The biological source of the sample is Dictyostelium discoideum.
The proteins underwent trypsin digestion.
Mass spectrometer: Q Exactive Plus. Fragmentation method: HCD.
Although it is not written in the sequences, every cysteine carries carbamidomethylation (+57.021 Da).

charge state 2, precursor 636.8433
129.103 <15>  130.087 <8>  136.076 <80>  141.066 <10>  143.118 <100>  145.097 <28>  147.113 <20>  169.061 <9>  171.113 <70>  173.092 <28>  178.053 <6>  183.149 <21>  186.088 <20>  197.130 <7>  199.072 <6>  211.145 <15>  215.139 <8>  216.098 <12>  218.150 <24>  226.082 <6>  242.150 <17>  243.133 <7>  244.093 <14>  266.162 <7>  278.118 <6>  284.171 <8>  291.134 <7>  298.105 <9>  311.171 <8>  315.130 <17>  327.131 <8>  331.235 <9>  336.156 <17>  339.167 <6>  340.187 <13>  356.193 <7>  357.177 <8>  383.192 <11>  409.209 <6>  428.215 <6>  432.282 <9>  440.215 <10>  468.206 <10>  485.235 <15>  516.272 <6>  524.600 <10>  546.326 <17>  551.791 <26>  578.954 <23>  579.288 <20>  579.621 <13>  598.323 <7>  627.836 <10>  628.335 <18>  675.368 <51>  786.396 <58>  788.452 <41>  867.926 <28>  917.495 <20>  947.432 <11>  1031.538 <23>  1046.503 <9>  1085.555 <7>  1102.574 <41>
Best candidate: AVANEIENTLAK - very strong, 99%
Modified residues: none
Molecular formula: C54H93N15O20
Intensity explained: 58%
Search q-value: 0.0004
Species: Dictyostelium discoideum
Precursor neutral mass: 1271.672 Da
Fragment matches: y1-H2O (129.103), y1-NH3 (130.087), a2 (143.118), y1 (147.113), b2 (171.113), int AN (186.088), int TL-H2O (197.130), int TL (215.139), int NT (216.098), y2 (218.150), int NE-H2O (226.082), b3 (242.150), int EI (243.133), int NE (244.093), int ANE (315.130), y3 (331.235), b4-NH3 (339.167), b4 (356.193), int NEI (357.177), int ANEI (428.215), y4 (432.282), b5-NH3 (468.206), b5 (485.235), y9 2+ (516.272), y5 (546.326), y10 2+ (551.791), b6 (598.323), prec-H2O 2+ (627.836), prec-NH3 2+ (628.335), y6 (675.368), y7 (788.452), y8 (917.495), y9 (1031.538), y10-NH3 (1085.555), y10 (1102.574)